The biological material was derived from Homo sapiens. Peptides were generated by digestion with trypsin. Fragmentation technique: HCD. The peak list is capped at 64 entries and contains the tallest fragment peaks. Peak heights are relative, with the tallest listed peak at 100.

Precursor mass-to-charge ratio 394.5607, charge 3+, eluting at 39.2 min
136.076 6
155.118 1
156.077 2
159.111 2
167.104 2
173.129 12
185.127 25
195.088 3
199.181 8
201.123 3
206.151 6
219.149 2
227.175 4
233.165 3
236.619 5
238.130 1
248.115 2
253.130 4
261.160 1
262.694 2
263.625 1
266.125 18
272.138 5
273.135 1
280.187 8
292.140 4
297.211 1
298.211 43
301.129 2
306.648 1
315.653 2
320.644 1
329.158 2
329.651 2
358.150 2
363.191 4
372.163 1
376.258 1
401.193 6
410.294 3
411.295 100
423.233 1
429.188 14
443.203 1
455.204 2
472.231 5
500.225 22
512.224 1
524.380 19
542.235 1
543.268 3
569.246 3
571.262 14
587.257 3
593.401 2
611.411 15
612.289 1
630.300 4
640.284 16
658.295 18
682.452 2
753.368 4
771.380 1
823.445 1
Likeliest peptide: AGHYAASIIIR(+10), probability 99%
Chemical formula: C47[13C]6H86N12[15N]4O14
Monoisotopic mass: 1180.6592 Da
Mass error: +0.9 ppm
Explained intensity: 84%
Bonds covered: 8 of 10
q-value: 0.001
From protein: Adenosine kinase (ADK, P55263)
Position in protein: 339-349
Protein's organism: Homo sapiens
Measured neutral mass: 1180.660 Da
Fragment annotation:
136.076 6 imm Y
155.118 1 n/a
156.077 2 n/a
159.111 2 n/a
167.104 2 n/a
173.129 12 internal SI-CO
185.127 25 y1
195.088 3 internal GH
199.181 8 internal II-CO
201.123 3 internal SI
206.151 6 y3^2
219.149 2 n/a
227.175 4 internal II
233.165 3 n/a
236.619 5 n/a
238.130 1 a3
248.115 2 b3-H2O
253.130 4 n/a
261.160 1 n/a
262.694 2 y4^2
263.625 1 n/a
266.125 18 b3
272.138 5 n/a
273.135 1 internal HY-CO
280.187 8 n/a
292.140 4 n/a
297.211 1 n/a
298.211 43 y2
301.129 2 internal HY
306.648 1 n/a
315.653 2 n/a
320.644 1 b7-H2O^2
329.158 2 n/a
329.651 2 b7^2
358.150 2 internal GHY
363.191 4 n/a
372.163 1 internal HYA
376.258 1 n/a
401.193 6 a4
410.294 3 n/a
411.295 100 y3
423.233 1 n/a
429.188 14 b4
443.203 1 internal HYAA
455.204 2 n/a
472.231 5 a5
500.225 22 b5
512.224 1 n/a
524.380 19 y4
542.235 1 n/a
543.268 3 a6
569.246 3 n/a
571.262 14 b6
587.257 3 n/a
593.401 2 y5-H2O
611.411 15 y5
612.289 1 n/a
630.300 4 a7
640.284 16 b7-H2O
658.295 18 b7
682.452 2 y6
753.368 4 b8-H2O
771.380 1 b8
823.445 1 n/a